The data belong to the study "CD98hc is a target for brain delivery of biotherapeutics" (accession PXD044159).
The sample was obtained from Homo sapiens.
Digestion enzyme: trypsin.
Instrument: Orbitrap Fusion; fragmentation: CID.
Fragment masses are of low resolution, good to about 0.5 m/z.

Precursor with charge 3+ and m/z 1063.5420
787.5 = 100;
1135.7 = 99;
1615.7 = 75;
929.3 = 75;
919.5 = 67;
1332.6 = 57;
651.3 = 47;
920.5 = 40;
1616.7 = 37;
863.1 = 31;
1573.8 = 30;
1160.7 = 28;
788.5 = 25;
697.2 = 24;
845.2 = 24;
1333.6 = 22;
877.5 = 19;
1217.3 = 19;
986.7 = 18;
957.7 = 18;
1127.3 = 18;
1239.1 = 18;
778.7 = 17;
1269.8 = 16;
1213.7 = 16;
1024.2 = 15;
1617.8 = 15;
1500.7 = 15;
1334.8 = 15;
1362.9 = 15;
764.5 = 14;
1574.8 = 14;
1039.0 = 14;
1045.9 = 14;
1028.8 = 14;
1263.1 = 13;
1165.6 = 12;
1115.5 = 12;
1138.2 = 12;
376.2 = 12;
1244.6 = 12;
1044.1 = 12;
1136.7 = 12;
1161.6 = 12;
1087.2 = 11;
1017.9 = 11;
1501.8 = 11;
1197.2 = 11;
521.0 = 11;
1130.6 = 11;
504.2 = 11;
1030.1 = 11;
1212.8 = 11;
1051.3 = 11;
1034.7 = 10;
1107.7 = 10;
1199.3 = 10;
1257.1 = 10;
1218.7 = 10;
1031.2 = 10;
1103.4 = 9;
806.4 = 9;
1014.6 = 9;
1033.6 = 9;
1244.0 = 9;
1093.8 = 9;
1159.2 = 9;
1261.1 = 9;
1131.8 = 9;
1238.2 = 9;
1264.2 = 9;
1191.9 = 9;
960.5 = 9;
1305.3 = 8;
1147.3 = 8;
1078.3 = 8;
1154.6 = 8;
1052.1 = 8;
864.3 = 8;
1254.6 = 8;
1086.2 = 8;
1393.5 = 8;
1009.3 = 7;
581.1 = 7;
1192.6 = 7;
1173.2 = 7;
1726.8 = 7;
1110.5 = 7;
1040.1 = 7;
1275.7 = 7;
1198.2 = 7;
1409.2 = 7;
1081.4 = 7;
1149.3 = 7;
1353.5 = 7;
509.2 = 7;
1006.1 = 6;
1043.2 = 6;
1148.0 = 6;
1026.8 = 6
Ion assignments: 376.2: y1, 504.2: y2, 651.3: y3, 764.5: y4, 877.5: y5, 1160.7: y8, 1275.7: y9, 1573.8: y12, 787.5: y12++, 929.3: y15++, 986.7: y16++, 1030.1: y17++, 1087.2: y18++, 1135.7: y19++, 1191.9: y20++, 1257.1: y21++, 806.4: b5, 919.5: b6, 1130.6: b8, 1332.6: b10, 1500.7: b12, 1615.7: b13, 957.7: b16++, 1269.8: b22++, 1006.1: b17-H2O++, 920.5: b6 M+1, 1161.6: y8 M+1, 1333.6: b10 M+1, 1501.8: b12 M+1, 1574.8: y12 M+1, 1616.7: b13 M+1
Leading candidate: (tmt)-GVYQELPNSDPADPNSDPADLIFQK(tmt)
Confidence: 0.99
Chemical formula: C136[13C]8H220N32[15N]2O47 | Monoisotopic mass: 3187.6079 Da | Precursor error: -1.2 ppm | Bonds covered: 16 of 24 | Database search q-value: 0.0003 | Measured neutral mass: 3187.604 Da | Order taken from the database: G1-Q4, P11-A12, P14-S16, P18-D20